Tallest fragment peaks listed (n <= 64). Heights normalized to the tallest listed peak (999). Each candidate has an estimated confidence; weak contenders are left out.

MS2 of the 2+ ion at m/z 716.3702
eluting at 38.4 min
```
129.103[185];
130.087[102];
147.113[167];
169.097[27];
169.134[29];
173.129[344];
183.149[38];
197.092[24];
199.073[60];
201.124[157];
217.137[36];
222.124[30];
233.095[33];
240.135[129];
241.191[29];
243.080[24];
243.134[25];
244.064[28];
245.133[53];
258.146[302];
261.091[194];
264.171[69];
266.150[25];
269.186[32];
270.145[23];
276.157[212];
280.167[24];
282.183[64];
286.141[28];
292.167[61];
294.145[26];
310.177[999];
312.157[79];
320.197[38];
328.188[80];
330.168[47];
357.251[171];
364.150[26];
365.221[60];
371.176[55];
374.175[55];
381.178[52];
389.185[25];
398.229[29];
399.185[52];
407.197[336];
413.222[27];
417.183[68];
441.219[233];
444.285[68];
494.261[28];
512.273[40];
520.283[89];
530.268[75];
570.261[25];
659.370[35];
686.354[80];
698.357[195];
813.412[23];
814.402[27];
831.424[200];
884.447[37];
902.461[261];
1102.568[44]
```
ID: SLESLADGGSASPIK [very strong, 99%]
Elemental formula: C60H102N16O24
Monoisotopic mass: 1430.7253 Da
Precursor mass error: +0.4 ppm
Organism: Homo sapiens
Annotation:
mz,ion
129.103,y1-H2O
130.087,y1-NH3
147.113,y1
173.129,a2
201.124,b2
312.157,b3-H2O
330.168,b3
357.251,y3
399.185,b4-H2O
444.285,y4
512.273,b5-H2O
659.370,y7
813.412,y9-H2O
814.402,y9-NH3
831.424,y9
884.447,y10-H2O
902.461,y10

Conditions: The analysed material came from Homo sapiens. Digestion enzyme: trypsin. Fragmentation by HCD.